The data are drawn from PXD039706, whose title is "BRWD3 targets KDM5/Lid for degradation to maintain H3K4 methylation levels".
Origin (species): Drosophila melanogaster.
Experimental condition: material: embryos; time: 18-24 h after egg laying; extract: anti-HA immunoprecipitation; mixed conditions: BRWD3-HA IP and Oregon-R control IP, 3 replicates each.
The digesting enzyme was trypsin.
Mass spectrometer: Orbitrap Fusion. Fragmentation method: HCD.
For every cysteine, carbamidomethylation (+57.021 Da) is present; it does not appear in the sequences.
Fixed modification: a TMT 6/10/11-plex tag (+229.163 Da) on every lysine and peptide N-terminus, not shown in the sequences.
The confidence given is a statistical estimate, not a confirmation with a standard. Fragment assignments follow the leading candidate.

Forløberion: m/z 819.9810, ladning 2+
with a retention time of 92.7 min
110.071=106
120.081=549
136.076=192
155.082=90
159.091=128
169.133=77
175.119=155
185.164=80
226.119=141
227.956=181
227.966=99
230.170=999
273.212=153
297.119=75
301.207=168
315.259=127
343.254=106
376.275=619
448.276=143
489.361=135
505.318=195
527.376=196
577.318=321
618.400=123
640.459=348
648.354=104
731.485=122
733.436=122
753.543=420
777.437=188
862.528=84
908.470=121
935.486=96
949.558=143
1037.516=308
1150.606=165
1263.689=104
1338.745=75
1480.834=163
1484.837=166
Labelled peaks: 120.081 = immonium F, 230.170 = tag ion, 273.212 = a1, 301.207 = b1, 376.275 = y1, 448.276 = b2, 489.361 = y2, 577.318 = b3, 731.485 = y4, 777.437 = b5, 862.528 = y5, 908.470 = b6, 949.558 = y6, 1037.516 = b7, 1150.606 = b8, 1263.689 = b9, 1338.745 = y9
Putative peptide: AFELSMELLK
Match probability: 99%
Molecular formula: C70[13C]8H129N13[15N]2O20S
Theoretical neutral mass: 1637.9468 Da
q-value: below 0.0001
Protein match: Vacuolar protein sorting-associated protein 8 homolog (Vps8, Q9VRX2)
Neutral mass: 1637.947 Da
Residues the ladder does not order: none